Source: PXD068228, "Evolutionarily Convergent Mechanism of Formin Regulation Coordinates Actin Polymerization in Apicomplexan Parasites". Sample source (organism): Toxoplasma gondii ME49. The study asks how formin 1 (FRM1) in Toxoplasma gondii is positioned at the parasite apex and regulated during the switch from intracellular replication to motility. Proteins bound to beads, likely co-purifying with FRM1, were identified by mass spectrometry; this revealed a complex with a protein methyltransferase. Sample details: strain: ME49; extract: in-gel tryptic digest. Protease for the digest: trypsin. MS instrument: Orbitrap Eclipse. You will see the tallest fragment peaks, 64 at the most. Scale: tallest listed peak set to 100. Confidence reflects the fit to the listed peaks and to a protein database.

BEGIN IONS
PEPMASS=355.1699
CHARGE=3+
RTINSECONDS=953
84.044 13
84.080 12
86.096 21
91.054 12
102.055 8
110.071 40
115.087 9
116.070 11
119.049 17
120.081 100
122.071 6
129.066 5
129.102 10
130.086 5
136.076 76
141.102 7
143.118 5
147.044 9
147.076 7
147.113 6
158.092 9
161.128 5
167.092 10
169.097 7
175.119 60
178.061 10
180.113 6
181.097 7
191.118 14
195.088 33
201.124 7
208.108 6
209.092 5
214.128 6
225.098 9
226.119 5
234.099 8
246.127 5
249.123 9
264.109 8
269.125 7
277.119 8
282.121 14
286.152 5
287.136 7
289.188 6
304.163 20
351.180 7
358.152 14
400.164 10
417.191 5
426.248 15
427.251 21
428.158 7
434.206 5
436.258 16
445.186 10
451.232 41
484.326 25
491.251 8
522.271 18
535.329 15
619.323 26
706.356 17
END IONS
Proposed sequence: YGHSPAFER
Probability: 99%
Other contenders: n/a
Modified residues: none
Molecular formula: C48H66N14O14
Monoisotopic mass: 1062.4883 Da
Precursor error: -0.4 ppm
Matched intensity: 62%
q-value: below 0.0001
Protein match: lipoate--protein ligase (TGME49_271820, S8EYM8)
Species: Toxoplasma gondii
Observed mass: 1062.488 Da
Order taken from the database: Y1-H3
Peak annotations: immonium F 120.081; immonium Y 136.076; y1 175.119; y3 451.232; immonium H 110.071; int. GH 195.088; y5 619.323; y2 304.163; y4 522.271; y6 706.356; b3 358.152; int. GHS 282.121; immonium E-H2O 84.044; int. GH-CO 167.092; b4 445.186; int. HS 225.098; y1-NH3 158.092; int. FE-CO 249.123; int. FE 277.119; int. GHS-H2O 264.109; immonium E 102.055; y2-NH3 287.136; int. PA-CO 141.102; int. PA 169.097; y2-H2O 286.152; y3^2 226.119; y3-NH3 434.206; a4 417.191